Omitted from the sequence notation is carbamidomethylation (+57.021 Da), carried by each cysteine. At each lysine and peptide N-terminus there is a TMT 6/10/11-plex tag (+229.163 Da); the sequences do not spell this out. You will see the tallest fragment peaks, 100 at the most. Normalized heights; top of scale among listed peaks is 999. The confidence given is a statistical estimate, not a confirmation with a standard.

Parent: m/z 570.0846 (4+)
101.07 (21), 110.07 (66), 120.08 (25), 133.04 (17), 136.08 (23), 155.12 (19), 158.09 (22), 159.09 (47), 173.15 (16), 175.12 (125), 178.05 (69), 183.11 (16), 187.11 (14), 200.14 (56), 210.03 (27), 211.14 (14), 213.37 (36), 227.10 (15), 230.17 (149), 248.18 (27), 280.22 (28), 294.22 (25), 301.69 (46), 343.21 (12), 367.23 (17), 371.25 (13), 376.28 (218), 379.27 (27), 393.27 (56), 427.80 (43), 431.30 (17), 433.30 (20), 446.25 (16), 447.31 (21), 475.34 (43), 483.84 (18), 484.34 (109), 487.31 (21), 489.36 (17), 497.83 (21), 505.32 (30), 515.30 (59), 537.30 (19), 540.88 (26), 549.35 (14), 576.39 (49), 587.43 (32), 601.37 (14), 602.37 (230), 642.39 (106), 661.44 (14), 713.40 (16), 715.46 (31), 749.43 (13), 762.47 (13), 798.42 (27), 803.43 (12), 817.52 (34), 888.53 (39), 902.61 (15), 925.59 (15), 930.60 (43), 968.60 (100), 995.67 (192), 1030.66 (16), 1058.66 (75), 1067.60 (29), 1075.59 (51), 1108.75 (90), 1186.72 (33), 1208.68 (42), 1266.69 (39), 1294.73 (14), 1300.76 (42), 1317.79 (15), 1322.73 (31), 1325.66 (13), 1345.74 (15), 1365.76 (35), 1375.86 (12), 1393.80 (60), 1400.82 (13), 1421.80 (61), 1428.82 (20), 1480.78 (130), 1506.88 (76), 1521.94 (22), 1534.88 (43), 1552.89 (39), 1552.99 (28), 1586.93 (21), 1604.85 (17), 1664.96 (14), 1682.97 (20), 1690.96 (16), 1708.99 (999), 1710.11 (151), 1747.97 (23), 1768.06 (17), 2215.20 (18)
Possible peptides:
1. TEKLQQNQSWTVK (good)
Monoisotopic mass: 2276.3097 Da
Precursor mass error: -0.2 ppm
Intensity explained: 17%
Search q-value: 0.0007
Order not shown by the fragments: T1-K3
Matched peaks:
- 101.07: imm(Q)
- 159.09: imm(W)
- 230.17: tag ion
- 376.28: y(1)
- 475.34: y(2)
- 537.30: y(7)-H2O^2
- 576.39: y(3)
- 749.43: b(9)-H2O^2
- 762.47: y(4)
- 817.52: b(3)
- 902.61: a(4)
- 930.60: b(4)
- 1030.66: a(5)
- 1058.66: b(5)
- 1186.72: b(6)
- 1300.76: b(7)
- 1400.82: a(8)
- 1428.82: b(8)

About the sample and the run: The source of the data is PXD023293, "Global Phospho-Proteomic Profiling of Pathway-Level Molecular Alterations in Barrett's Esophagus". Organism of origin: Homo sapiens. Digestion: trypsin. Recorded on Q Exactive HF-X. Fragment m/z values are singly charged equivalents where a charge could be assigned, and as recorded otherwise.